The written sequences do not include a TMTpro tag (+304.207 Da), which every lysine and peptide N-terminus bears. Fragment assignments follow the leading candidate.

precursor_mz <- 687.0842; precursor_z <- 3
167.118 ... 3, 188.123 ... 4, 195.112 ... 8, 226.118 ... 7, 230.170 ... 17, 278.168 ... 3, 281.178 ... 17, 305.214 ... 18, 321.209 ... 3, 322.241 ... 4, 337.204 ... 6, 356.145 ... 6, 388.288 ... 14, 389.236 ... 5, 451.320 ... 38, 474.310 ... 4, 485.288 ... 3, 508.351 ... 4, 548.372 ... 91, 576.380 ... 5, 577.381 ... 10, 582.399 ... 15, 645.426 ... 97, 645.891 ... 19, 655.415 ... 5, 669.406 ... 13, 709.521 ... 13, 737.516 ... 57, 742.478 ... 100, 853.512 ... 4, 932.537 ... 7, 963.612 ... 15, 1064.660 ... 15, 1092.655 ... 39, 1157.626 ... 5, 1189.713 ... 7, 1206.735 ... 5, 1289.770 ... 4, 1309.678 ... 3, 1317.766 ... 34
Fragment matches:
mz,ion
167.118,PP-CO internal
195.112,PP internal
226.118,PQ internal
305.214,whole tag
356.145,PEE internal
451.320,y(1)
548.372,y(2)
645.426,y(3)
709.521,a(1)
737.516,b(1)
742.478,y(4)
853.512,y(5)-NH3
963.612,b(3)
1064.660,a(4)
1092.655,b(4)
1189.713,b(5)
1289.770,a(6)
1317.766,b(6)
Peptide: KPEEPQPPPK 99%
Elemental formula: C76[13C]21H158N16[15N]6O25; Cleavages seen: 8 of 9; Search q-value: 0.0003; Organism: Mus musculus; Neutral mass: 2058.231 Da

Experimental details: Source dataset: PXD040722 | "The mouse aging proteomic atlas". Organism: Mus musculus. Experimental condition: strain: C57BL/6J; genotype: wild type; mixed in run: ages 6, 15, 24 and 30 months. Cleavage enzyme: trypsin. Spectra were acquired on Orbitrap Fusion Lumos.